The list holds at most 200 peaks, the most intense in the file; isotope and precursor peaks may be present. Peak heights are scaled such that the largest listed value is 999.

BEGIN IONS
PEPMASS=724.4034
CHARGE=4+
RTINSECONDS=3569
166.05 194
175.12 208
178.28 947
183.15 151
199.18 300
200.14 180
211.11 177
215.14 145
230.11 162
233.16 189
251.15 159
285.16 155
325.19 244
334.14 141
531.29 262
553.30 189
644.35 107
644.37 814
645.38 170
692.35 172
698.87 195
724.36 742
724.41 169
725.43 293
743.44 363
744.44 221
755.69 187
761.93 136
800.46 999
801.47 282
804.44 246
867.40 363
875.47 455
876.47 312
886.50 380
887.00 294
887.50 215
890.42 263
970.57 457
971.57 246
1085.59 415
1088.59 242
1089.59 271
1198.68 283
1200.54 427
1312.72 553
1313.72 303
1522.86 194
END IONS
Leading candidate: TPHIQNLAVGGVANPINLDGLGVLNLER - 90%
Modifications: none
Theoretical neutral mass: 2893.5774 Da
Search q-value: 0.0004
Organism: Escherichia coli
Precursor neutral mass: 2893.584 Da
Order not fixed by the main ion series: T1-L7, V9-G11, V12-N14, P15-I16, G20-L21, N25-E27
Interpreted peaks: 175.12: y1 | 251.15: internal HI | 285.16: internal VAN | 325.19: internal NPI | 531.29: y4 | 553.30: internal PINLD | 644.37: y5 | 645.38: y5 isotope | 724.41: parent^4 | 743.44: y6 | 744.44: y6 isotope | 761.93: y14^2 | 800.46: y7 | 801.47: y7 isotope | 804.44: b7 | 875.47: b8 | 876.47: b8 isotope | 970.57: y9 | 971.57: y9 isotope | 1085.59: y10 | 1088.59: b11 | 1089.59: b11 isotope | 1198.68: y11 | 1312.72: y12 | 1313.72: y12 isotope | 1522.86: y14

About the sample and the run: The biological source of the sample is Escherichia coli. Sample conditions: run type: fraction series; strain: K12; material: affinity pull-down eluate from cell lysate; genotype: SPA-tagged nusG; treatment: anti-FLAG pull-down, bait NusG; extract: sulfo-SDA crosslinked tryptic peptides, peptide size exclusion fraction; fraction: SEC fraction 06. Cleaved with trypsin. Instrument used: Orbitrap Fusion Lumos.